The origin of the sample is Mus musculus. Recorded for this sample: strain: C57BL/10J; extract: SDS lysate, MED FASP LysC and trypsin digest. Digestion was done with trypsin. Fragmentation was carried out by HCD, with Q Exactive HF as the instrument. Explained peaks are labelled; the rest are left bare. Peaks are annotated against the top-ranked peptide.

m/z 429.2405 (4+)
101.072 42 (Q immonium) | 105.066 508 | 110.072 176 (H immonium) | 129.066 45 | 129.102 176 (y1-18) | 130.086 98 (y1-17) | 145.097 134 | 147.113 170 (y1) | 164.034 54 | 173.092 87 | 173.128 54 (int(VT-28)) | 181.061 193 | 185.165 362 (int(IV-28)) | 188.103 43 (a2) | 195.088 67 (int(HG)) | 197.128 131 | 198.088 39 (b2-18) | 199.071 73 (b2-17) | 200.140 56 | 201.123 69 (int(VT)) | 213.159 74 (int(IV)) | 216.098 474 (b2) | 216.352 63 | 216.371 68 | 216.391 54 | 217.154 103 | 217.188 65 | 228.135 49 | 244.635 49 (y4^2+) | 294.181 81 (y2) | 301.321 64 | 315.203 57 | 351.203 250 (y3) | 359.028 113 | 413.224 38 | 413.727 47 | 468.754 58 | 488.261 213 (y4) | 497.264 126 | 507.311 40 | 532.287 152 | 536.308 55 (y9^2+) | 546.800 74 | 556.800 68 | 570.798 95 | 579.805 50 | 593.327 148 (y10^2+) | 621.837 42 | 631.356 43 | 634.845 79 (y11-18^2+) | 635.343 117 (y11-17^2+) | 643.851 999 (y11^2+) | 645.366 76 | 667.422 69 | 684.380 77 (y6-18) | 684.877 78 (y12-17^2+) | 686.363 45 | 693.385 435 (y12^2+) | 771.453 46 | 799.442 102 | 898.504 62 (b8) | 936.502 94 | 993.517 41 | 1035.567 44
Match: SQIVTNVRNTIHGFK
Assignment confidence: 99%
Other possibilities: none in contention
Chemical formula: C75H124N24O22
Calculated monoisotopic mass: 1712.9322 Da
Bonds covered: 10 of 14
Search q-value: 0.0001
Taxon: Mus musculus
Observed mass: 1712.933 Da